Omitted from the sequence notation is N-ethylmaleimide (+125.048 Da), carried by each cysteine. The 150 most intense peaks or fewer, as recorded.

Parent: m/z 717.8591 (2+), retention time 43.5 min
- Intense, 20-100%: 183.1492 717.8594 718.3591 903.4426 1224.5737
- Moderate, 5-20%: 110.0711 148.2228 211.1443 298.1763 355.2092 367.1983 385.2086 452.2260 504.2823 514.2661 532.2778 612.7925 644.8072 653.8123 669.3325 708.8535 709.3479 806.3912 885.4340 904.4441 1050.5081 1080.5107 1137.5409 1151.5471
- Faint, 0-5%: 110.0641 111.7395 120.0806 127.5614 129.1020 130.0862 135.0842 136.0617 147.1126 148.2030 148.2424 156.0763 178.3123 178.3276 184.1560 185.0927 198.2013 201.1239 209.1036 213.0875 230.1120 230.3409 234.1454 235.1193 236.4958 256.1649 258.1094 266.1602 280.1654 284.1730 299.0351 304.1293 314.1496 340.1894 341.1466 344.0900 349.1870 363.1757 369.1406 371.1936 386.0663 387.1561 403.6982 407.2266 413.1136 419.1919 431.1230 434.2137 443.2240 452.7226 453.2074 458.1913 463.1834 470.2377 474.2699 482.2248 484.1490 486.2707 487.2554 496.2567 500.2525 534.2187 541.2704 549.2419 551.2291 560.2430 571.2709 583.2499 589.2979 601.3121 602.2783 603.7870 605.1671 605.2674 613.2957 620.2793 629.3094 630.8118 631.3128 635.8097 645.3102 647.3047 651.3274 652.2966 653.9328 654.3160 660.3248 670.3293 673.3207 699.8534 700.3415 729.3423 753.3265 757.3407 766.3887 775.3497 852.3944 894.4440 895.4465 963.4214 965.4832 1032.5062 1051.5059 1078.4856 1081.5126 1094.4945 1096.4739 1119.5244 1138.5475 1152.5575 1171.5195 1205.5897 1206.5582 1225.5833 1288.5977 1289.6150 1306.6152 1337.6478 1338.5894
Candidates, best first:
1. PLSSFPHQADAHK	0.99
Molecular formula: C64H95N19O19
Monoisotopic mass: 1433.7052 Da
Precursor error: -1.1 ppm
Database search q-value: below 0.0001
Measured neutral mass: 1433.704 Da
Cleavage: one end was not made by the enzyme
Stretches of unproven order: none
Peak annotations:
| m/z | ion |
|---|---|
| 110.0711 | H immonium |
| 120.0806 | F immonium |
| 129.1020 | y1-H2O |
| 130.0862 | y1-NH3 |
| 147.1126 | y1 |
| 183.1492 | a2 |
| 201.1239 | int(LS) |
| 209.1036 | int(AH) |
| 211.1443 | b2 |
| 235.1193 | int(PH) |
| 258.1094 | int(ADA) |
| 266.1602 | y2-H2O |
| 280.1654 | b3-H2O |
| 284.1730 | y2 |
| 298.1763 | b3 |
| 355.2092 | y3 |
| 363.1757 | int(PHQ) |
| 367.1983 | b4-H2O |
| 385.2086 | b4 |
| 403.6982 | y7²⁺ |
| 419.1919 | int(SSFP) |
| 434.2137 | int(PHQA) |
| 443.2240 | y8-H2O²⁺ |
| 452.2260 | y8²⁺ |
| 453.2074 | y4-NH3 |
| 470.2377 | y4 |
| 504.2823 | a5 |
| 514.2661 | b5-H2O |
| 532.2778 | b5 |
| 541.2704 | y5 |
| 549.2419 | int(PHQAD) |
| 603.7870 | y11-H2O²⁺ |
| 612.7925 | y11²⁺ |
| 613.2957 | y11²⁺ M+1 |
| 620.2793 | int(PHQADA) |
| 644.8072 | b12²⁺ |
| 645.3102 | b12²⁺ M+1 |
| 651.3274 | y6-H2O |
| 660.3248 | y12-H2O²⁺ |
| 669.3325 | y6 |
| 708.8535 | precursor-H2O²⁺ |
| 717.8594 | precursor²⁺ |
| 718.3591 | precursor²⁺ M+1 |
| 766.3887 | b7 |
| 806.3912 | y7 |
| 885.4340 | y8-H2O |
| 894.4440 | b8 |
| 895.4465 | b8 M+1 |
| 903.4426 | y8 |
| 904.4441 | y8 M+1 |
| 965.4832 | b9 |
| 1032.5062 | y9-H2O |
| 1050.5081 | y9 |
| 1051.5059 | y9 M+1 |
| 1080.5107 | b10 |
| 1081.5126 | b10 M+1 |
| 1119.5244 | y10-H2O |
| 1137.5409 | y10 |
| 1138.5475 | y10 M+1 |
| 1151.5471 | b11 |
| 1152.5575 | b11 M+1 |
| 1206.5582 | y11-H2O |
| 1224.5737 | y11 |
| 1225.5833 | y11 M+1 |
| 1288.5977 | b12 |
| 1337.6478 | y12 |

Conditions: Species listed for the study: Yarrowia lipolytica and Rhodotorula toruloides. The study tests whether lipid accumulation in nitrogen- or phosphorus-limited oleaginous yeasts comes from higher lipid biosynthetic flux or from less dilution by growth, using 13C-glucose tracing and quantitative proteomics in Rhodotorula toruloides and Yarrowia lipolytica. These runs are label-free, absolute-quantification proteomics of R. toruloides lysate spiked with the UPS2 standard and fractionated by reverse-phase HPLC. Sample details: strain: IFO0880; material: cells; method: label-free data-dependent acquisition, Orbitrap Fusion Lumos. Enzymatic digestion was performed using trypsin. Ion dissociation was performed by HCD.